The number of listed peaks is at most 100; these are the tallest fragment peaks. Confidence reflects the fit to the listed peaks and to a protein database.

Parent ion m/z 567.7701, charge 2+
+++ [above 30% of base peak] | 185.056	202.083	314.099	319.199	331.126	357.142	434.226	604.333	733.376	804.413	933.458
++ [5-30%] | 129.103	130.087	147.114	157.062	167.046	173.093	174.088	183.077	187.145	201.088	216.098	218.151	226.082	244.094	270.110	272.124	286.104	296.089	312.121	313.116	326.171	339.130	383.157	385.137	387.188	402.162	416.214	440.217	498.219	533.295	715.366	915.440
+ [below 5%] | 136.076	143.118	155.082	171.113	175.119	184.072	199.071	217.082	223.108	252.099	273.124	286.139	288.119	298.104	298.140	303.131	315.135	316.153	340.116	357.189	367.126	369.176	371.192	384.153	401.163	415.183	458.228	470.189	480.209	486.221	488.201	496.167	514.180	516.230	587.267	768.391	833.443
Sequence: SNEAEAVDTAK (confidence 99%)
Monoisotopic mass: 1133.5200 Da; Matched intensity: 81%; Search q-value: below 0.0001
What each peak is:
147.11  y1
218.15  y2
319.20  y3
434.23  y4
533.30  y5
604.33  y6
733.38  y7
804.41  y8
933.46  y9
202.08  b2
331.13  b3
402.16  b4
129.10  y1-H2O
130.09  y1-NH3
416.21  y4-H2O
715.37  y7-H2O
915.44  y9-H2O
458.23  y9-H2O++
184.07  b2-H2O
185.06  b2-NH3
313.12  b3-H2O
314.10  b3-NH3
384.15  b4-H2O
385.14  b4-NH3
514.18  b5-NH3
174.09  a2
303.13  a3
143.12  AV-CO internal
155.08  TA-H2O internal
171.11  AV internal
173.09  TA internal
183.08  EA-H2O internal
199.07  DT-H2O internal
201.09  EA internal
216.10  NE-CO internal
217.08  DT internal
226.08  NE-H2O internal
244.09  NE internal
270.11  DTA-H2O internal
272.12  AEA internal
286.14  AVD internal
288.12  DTA internal
298.14  VDT-H2O internal
316.15  VDT internal
371.19  AEAV internal
387.19  AVDT internal
415.18  EAVD internal

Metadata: Biological source: Arabidopsis thaliana. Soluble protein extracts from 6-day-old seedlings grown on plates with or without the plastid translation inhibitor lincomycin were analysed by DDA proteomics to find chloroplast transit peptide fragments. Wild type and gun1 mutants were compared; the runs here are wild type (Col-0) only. The sample: strain: Col-0; genotype: wild type; material: seedlings (cotyledons); treatment: none (no lincomycin); time: 6 days after sowing; extract: soluble protein fraction. The protein sample was treated with trypsin for digestion. The spectra were recorded on Q Exactive.